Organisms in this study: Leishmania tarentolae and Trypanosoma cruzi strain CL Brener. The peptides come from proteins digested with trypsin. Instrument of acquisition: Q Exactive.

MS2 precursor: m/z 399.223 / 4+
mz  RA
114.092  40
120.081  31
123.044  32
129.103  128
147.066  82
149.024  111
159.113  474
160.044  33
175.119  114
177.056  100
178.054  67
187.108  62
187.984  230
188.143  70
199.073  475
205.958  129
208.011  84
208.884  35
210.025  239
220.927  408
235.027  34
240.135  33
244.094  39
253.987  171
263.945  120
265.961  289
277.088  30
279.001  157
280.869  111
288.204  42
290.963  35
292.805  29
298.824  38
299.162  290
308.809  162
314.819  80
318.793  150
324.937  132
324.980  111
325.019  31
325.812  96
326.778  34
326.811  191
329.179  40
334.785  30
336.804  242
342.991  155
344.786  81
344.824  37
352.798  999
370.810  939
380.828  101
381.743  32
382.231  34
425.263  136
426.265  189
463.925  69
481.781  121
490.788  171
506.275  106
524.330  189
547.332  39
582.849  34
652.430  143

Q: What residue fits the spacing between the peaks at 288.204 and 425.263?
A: The interval measures 137.059 and matches histidine (H), residue mass 137.059.

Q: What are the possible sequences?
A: SVQDALEAQKVHIR
P(correct): 99%

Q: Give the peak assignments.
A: [(159.11, "a(2)"), (524.33, "y(4)"), (426.27, "y(7) 2+"), (490.79, "y(8) 2+"), (652.43, "y(5)"), (425.26, "y(3)"), (481.78, "y(8)-H2O 2+"), (175.12, "y(1)"), (187.11, "b(2)"), (288.20, "y(2)"), (547.33, "y(9) 2+"), (382.23, "y(6)-NH3 2+"), (582.85, "y(10) 2+")]

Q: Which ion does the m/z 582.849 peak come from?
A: mz=582.849; ion=y(10) 2+; description=the last 10 residues (ALEAQKVHIR), charge 2+